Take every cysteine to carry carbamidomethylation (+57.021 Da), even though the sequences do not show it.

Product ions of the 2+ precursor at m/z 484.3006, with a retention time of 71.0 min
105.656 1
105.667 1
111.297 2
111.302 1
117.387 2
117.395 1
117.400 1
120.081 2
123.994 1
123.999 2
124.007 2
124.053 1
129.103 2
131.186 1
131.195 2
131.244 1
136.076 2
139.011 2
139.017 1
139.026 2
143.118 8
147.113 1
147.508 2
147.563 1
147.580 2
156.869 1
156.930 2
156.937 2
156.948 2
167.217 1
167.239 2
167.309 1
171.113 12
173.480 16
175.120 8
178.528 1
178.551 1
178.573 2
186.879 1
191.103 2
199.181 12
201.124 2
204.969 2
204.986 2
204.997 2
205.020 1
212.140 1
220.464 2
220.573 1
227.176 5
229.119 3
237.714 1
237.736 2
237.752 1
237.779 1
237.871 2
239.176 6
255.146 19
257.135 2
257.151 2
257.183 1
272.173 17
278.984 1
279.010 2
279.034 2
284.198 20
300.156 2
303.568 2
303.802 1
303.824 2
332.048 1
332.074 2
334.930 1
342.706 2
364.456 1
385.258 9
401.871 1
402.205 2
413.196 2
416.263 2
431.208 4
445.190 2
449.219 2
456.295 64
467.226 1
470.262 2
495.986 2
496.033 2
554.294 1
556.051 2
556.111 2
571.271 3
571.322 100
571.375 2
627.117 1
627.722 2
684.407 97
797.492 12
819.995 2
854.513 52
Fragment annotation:
mz,ion
175.12,y1 +R
272.17,y2 +P
385.26,y3 +L
456.30,y4 +A
571.32,y5 +D
684.41,y6 +I
342.71,y6 2+
797.49,y7 +I
854.51,y8 +G
171.11,b2 +LG
284.20,b3 +I
255.15,y2-NH3
554.29,y5-NH3
143.12,a2
199.18,internal-II-CO
201.12,internal-ID-CO
227.18,internal-II
229.12,internal-ID
300.16,internal-IDA
Best candidate: LGIIDALPR
Estimated confidence: 99%
Formula: C44H78N12O12 | Monoisotopic mass: 966.5862 Da | Mass error: +0.4 ppm | Matched intensity: 74% | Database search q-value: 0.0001 | Protein: Threonine synthase (thrC, Q726E3) | Location: 274-282 | Neutral mass: 966.587 Da

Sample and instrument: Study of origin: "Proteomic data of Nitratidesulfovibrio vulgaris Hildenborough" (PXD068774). Sample source (organism): Nitratidesulfovibrio vulgaris str. Hildenborough. Protease: trypsin. Acquisition: HCD on Orbitrap Fusion.